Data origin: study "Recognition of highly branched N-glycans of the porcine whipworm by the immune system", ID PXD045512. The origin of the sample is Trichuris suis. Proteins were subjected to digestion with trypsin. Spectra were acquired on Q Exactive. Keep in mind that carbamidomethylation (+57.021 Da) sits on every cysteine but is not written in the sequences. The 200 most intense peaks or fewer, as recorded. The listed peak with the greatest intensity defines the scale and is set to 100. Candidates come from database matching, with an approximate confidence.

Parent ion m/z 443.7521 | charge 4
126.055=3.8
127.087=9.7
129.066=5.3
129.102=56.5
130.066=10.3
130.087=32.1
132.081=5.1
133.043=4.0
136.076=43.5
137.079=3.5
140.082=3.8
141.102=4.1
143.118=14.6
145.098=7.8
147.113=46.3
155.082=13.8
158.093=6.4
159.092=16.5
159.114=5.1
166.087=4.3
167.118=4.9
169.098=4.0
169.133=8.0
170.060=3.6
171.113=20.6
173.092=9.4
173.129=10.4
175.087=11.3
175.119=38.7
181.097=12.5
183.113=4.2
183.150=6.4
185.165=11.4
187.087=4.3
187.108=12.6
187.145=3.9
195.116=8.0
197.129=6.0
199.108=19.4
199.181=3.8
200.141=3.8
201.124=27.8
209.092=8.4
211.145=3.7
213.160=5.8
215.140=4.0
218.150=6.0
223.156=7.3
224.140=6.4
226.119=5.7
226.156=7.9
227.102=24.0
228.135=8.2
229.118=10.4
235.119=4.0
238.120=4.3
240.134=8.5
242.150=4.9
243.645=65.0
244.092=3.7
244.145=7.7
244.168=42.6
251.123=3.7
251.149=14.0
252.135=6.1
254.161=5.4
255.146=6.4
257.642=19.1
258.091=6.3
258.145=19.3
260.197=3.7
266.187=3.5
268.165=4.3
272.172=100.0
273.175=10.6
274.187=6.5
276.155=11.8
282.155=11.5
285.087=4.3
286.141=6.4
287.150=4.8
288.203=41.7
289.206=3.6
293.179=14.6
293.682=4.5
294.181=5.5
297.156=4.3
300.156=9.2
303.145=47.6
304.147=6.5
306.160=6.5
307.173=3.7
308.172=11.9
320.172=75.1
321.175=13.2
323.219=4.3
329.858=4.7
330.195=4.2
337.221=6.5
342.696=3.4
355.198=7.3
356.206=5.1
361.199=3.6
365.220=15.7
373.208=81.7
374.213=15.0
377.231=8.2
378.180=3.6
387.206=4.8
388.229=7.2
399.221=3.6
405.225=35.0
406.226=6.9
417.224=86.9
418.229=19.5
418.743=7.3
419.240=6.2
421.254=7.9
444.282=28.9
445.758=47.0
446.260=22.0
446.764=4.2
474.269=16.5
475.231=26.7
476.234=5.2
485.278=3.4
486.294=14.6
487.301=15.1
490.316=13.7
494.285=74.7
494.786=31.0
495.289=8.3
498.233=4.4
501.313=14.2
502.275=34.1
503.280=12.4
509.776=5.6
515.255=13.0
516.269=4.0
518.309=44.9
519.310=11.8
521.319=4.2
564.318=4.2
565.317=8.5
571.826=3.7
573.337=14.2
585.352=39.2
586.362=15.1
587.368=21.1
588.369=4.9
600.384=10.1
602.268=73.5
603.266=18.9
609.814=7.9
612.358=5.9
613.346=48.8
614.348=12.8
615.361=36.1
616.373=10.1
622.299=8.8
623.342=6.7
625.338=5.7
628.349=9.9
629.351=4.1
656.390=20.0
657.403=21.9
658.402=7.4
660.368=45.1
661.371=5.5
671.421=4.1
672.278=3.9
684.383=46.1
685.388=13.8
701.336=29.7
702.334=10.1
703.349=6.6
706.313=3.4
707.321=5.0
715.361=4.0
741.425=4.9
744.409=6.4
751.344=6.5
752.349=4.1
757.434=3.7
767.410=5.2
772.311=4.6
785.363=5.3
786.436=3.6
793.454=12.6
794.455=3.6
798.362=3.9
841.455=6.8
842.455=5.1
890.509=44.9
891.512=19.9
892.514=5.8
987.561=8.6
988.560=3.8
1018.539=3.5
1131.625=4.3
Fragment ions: b3 417.224; y3 373.208; b2 320.172; y9++ 494.285; y1-H2O 129.102; b5 613.346; b2-NH3 303.145; y8++ 445.758; y1 147.113; b6 684.383; int PGIHI 518.309; y8 890.509; immonium Y 136.076; a5 585.352; int PPGIHI 615.361; int PGIH 405.225; int PPGIH 502.275; y1-NH3 130.087; y9++ M+1 494.786; y8++ M+1 446.260; a6 656.390; y8 M+1 891.512; b3 M+1 418.229; y2-H2O 258.145; b4++ 257.642; int PPVA 365.220; y3 M+1 374.213; y4 486.294; b6 M+1 685.388; b2 M+1 321.175; b5 M+1 614.348; y7 793.454; y3++ 187.108; int PPGIH M+1 503.280; int GIH 308.172; y2 276.155; int PGIHI M+1 519.310; y2-NH3++ 130.066; y9 987.561; y9++ M+2 495.289; int GIHI 421.254; y3-H2O 355.198; y7-H2O++ 388.229; int PGIH M+1 406.226; b2-NH3 M+1 304.147; int PPG 252.135; y8 M+2 892.514; b10-H2O++ 509.776; int PPV 294.181; y9+++ 329.858; int PVA 268.165; b11-H2O 1131.625; y9+++ M+1 330.195; y8++ M+2 446.764; y9 M+1 988.560; b5++ 307.173; y7 M+1 794.455; b10-H2O 1018.539; immonium Y M+1 137.079; y9-H2O++ 485.278; b6++ 342.696
ID: YRPPVATPPGIHIPEK
How sure: secure
Other candidates: none
Mods: none; Elemental formula: C83H130N22O21; Theoretical neutral mass: 1770.9781 Da; Error: +0.7 ppm; Share of listed intensity explained: 48%; Backbone bonds with an ion: 12 of 15; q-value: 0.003